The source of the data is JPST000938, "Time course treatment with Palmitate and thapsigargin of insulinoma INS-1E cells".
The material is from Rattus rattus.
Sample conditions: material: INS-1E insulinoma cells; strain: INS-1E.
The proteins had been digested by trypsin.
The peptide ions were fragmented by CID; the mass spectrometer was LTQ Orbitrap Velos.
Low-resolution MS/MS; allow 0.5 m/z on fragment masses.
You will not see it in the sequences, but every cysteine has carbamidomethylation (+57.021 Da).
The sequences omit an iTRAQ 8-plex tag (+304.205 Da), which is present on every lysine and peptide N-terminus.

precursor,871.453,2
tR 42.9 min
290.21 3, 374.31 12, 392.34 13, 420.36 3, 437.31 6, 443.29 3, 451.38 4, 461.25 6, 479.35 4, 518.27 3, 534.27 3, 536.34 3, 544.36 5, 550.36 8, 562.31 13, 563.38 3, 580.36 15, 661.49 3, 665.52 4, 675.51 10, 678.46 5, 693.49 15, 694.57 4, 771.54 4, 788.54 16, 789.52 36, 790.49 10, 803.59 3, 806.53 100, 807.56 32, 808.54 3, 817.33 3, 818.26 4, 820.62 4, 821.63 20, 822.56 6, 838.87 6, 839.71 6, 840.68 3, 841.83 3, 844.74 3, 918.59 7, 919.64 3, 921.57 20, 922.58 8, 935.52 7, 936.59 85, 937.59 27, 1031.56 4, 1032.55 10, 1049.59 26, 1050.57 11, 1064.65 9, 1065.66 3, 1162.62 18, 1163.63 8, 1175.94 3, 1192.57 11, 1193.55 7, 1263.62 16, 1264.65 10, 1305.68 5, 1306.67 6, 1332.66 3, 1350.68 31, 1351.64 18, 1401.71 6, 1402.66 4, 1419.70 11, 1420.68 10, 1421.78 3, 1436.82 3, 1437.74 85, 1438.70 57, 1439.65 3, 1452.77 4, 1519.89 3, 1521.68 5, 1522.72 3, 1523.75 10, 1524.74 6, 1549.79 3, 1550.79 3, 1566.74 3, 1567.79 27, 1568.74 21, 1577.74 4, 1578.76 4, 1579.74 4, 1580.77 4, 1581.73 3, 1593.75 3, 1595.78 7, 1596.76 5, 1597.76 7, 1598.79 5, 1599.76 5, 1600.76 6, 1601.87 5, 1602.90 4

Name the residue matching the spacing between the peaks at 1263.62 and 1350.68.
Gap 87.06: serine (S), residue mass 87.03.

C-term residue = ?
Arginine, i.e. R.

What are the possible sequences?
  SSTIQDQQLFDR (confidence 0.99)

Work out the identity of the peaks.
* 290.21 = y2
* 437.31 = y3
* 550.36 = y4
* 678.46 = y5
* 806.53 = y6
* 921.57 = y7
* 1049.59 = y8
* 1162.62 = y9
* 1263.62 = y10
* 1350.68 = y11
* 392.34 = b1
* 479.35 = b2
* 580.36 = b3
* 693.49 = b4
* 821.63 = b5
* 936.59 = b6
* 1064.65 = b7
* 1192.57 = b8
* 1305.68 = b9
* 1452.77 = b10
* 1567.79 = b11
* 661.49 = y5-17
* 788.54 = y6-18
* 1031.56 = y8-18
* 1032.55 = y8-17
* 1332.66 = y11-18
* 562.31 = b3-18
* 675.51 = b4-18
* 803.59 = b5-18
* 918.59 = b6-18
* 1549.79 = b11-18
* 1550.79 = b11-17
* 451.38 = a2
* 665.52 = a4
* 694.57 = b4 isotope
* 807.56 = y6 isotope
* 822.56 = b5 isotope
* 922.58 = y7 isotope
* 937.59 = b6 isotope
* 1050.57 = y8 isotope
* 1065.66 = b7 isotope
* 1163.63 = y9 isotope
* 1193.55 = b8 isotope
* 1264.65 = y10 isotope
* 1351.64 = y11 isotope
* 1568.74 = b11 isotope

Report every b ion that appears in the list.
b1, b2, b3, b4, b5, b6, b7, b8, b9, b10 and b11.

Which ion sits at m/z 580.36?
The m/z 580.36 peak is b3, meaning the first 3 residues (SST), charge 1+.